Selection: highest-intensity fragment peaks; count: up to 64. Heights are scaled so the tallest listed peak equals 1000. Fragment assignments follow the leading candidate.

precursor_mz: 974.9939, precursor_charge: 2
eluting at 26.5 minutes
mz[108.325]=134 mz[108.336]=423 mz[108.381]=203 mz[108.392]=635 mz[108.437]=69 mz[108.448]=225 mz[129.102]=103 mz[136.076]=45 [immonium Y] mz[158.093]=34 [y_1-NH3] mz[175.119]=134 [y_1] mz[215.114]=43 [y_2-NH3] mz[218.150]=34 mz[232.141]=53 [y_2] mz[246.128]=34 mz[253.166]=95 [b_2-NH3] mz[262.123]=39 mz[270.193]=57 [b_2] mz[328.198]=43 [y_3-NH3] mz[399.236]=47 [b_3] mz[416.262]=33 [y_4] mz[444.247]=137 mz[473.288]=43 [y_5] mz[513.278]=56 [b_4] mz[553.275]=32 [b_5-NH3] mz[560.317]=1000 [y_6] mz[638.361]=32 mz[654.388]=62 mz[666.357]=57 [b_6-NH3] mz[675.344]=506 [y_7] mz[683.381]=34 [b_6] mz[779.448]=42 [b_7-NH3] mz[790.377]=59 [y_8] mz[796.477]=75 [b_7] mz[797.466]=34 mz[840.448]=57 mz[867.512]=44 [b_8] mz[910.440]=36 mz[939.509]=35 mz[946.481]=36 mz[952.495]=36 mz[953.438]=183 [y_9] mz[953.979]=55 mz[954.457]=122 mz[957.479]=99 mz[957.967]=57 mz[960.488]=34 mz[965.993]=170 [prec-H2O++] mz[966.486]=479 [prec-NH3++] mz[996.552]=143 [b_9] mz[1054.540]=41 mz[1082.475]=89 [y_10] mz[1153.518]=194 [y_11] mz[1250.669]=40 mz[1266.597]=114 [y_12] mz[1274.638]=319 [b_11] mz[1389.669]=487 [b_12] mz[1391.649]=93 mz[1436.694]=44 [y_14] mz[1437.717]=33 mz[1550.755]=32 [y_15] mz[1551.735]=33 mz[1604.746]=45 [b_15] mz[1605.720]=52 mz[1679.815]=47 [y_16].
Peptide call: LRENGLIAEYDDSGAIGR
How sure: confident, 99%
Chemical formula: C82H133N25O30 | Calculated monoisotopic mass: 1947.9650 Da | Error: +4.2 ppm | Measured neutral mass: 1947.973 Da | Residues whose order the peaks leave open: L1-R2, G5-L6

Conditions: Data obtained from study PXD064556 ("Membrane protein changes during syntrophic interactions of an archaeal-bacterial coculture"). Species in the dataset: Nitratidesulfovibrio vulgaris str. Hildenborough and Methanococcus maripaludis S2. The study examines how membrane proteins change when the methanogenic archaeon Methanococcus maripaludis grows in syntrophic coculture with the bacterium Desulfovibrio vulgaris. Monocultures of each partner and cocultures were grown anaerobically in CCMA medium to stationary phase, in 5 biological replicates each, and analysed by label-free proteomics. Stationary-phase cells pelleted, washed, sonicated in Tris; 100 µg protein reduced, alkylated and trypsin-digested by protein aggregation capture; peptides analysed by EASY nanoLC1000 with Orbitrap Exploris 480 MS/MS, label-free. Digest: trypsin. Note that the data were acquired on Orbitrap Exploris 480 with HCD fragmentation.